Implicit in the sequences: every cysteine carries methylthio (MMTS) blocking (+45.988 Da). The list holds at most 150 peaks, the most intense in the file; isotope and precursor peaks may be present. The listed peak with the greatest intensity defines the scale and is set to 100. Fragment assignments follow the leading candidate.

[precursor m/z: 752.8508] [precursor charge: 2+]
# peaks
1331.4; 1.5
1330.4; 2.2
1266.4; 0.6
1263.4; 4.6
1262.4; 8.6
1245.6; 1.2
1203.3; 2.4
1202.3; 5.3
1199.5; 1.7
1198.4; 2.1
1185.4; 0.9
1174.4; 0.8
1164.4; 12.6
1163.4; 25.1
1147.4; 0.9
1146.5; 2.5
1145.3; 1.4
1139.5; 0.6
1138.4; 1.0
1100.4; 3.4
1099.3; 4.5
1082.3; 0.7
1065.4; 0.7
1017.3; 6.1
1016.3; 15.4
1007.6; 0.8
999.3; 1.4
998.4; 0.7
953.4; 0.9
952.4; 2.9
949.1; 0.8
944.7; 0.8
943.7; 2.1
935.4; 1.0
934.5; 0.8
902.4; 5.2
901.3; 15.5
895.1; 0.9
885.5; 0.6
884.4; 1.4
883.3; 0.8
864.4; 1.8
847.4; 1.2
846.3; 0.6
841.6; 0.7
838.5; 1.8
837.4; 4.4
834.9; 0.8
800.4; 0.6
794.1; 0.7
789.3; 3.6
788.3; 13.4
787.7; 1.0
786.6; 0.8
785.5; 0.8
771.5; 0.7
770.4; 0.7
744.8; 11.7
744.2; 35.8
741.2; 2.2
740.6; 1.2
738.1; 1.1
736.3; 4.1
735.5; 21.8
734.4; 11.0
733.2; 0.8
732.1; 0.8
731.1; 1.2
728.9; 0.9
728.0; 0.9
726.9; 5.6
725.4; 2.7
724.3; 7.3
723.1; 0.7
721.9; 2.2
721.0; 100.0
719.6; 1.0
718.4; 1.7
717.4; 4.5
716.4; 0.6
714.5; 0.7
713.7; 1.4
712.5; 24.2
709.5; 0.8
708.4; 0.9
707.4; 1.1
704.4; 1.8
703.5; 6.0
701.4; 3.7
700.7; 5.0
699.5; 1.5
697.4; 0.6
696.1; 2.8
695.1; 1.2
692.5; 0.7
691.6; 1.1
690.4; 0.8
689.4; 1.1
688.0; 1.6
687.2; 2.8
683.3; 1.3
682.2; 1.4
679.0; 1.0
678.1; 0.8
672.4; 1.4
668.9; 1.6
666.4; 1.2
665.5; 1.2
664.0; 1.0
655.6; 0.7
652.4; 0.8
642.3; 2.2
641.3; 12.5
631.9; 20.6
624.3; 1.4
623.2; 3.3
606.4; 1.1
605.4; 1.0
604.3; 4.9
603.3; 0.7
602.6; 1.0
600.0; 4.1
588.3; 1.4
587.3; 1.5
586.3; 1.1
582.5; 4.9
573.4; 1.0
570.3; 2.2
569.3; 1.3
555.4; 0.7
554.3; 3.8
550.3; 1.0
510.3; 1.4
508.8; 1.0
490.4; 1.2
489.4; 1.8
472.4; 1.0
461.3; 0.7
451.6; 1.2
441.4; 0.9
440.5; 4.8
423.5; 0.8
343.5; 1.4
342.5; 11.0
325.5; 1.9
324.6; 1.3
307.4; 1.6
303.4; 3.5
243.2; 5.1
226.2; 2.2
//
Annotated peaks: 554.3 y4, 641.3 y5, 788.3 y6, 901.3 y7, 1016.3 y8, 1163.4 y9, 582.5 y9++, 1262.4 y10, 631.9 y10++, 243.2 b2, 604.3 b5, 717.4 b6, 1202.3 b10, 1330.4 b11, 1146.5 y9-NH3, 226.2 b2-NH3, 744.2 p-H2O++, 744.8 p-NH3++, 555.4 y4 13C, 605.4 b5 13C, 642.3 y5 13C, 718.4 b6 13C, 789.3 y6 13C, 902.4 y7 13C, 1017.3 y8 13C, 1147.4 y9-NH3 13C, 1164.4 y9 13C, 1203.3 b10 13C, 1263.4 y10 13C, 1331.4 b11 13C
Putative peptide: NQVFDIM[+15.9949]SNHQR [0.99]
Mods: oxidation on M7; Elemental formula: C62H97N21O21S; Precursor error: -1.2 ppm; Intensity explained: 40%; Bonds covered: 9 of 11; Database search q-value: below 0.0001; Observed mass: 1503.687 Da; Residues whose order the peaks leave open: N1-Q2, N9-H10

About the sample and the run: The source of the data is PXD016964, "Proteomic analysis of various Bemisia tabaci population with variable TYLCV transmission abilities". Species sampled: Bemisia tabaci. Experimental condition: material: whole adult insects; medium: cotton seedlings. Proteins were digested with trypsin. Data were collected on LTQ Orbitrap Velos. Expect fragment mass errors of up to 0.5 m/z.